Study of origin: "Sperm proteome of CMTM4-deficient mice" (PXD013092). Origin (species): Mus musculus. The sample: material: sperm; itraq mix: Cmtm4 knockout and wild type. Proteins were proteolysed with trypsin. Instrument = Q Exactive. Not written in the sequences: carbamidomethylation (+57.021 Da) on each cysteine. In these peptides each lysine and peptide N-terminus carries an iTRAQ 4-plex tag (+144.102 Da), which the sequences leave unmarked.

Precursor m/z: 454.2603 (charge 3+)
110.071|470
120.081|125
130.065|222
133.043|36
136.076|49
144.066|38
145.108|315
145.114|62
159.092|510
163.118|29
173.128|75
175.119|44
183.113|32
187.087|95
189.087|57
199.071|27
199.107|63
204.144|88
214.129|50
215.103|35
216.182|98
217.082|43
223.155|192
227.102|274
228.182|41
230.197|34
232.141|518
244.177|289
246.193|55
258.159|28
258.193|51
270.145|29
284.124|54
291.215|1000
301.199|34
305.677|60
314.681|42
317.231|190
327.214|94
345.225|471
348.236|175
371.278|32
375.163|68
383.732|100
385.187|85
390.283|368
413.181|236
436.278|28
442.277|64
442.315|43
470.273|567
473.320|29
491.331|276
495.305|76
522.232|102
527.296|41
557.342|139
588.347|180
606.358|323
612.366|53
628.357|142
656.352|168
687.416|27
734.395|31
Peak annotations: 145.11: intact tag, 159.09: immonium W, 189.09: int DT-CO, 199.07: int DT-H2O, 199.11: int PE-CO, 215.10: int VD, 216.18: a1, 217.08: int DT, 227.10: int PE, 244.18: b1, 291.22: y1, 390.28: y2, 413.18: int PEW, 442.28: a3, 470.27: b3, 473.32: y3-H2O, 491.33: y3, 588.35: y4-H2O, 606.36: y4, 628.36: a4, 656.35: b4, 687.42: y5-H2O
Possible peptides:
1. VPEWVDTVK [99%]
Modified residues: only the fixed ones | Error: -3.8 ppm | Matched intensity: 54% | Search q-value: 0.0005 | Protein: Small ribosomal subunit protein eS19 (Rps19, Q9CZX8) | Position in protein: 30-38 | Precursor neutral mass: 1359.759 Da